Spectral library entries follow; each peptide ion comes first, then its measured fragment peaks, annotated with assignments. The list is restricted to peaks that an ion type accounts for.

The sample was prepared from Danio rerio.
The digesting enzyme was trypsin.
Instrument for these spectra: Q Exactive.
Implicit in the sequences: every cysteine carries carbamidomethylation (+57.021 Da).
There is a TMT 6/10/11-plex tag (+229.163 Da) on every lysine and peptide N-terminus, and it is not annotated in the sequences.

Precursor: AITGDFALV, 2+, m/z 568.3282
118.087   5% (y1)
120.081   52% (F immonium)
230.171   22% (cleaved tag)
301.208   9% (b1)
414.292   6% (b2)
515.338   5% (b3)
687.388   100% (b5)
806.459   15% (a6)
834.456   24% (b6)
905.494   8% (b7)
Confidence: 99%

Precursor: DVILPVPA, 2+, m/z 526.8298
187.108   100% (y2)
230.171   15% (cleaved tag)
345.197   48% (b1)
416.271   29% (a2)
444.266   75% (b2)
529.356   15% (a3)
557.350   85% (b3)
642.440   12% (a4)
670.434   49% (b4)
Confidence: 98%

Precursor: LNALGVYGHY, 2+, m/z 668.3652
110.072   100% (H immonium)
136.076   22% (Y immonium)
167.093   9% (int GH-CO)
195.088   11% (int GH)
230.170   39% (cleaved tag)
319.142   7% (y2)
457.298   10% (b2)
500.341   8% (a3)
528.335   23% (b3)
641.419   18% (b4)
698.439   45% (b5)
769.514   8% (a6)
797.511   19% (b6)
Confidence: 99%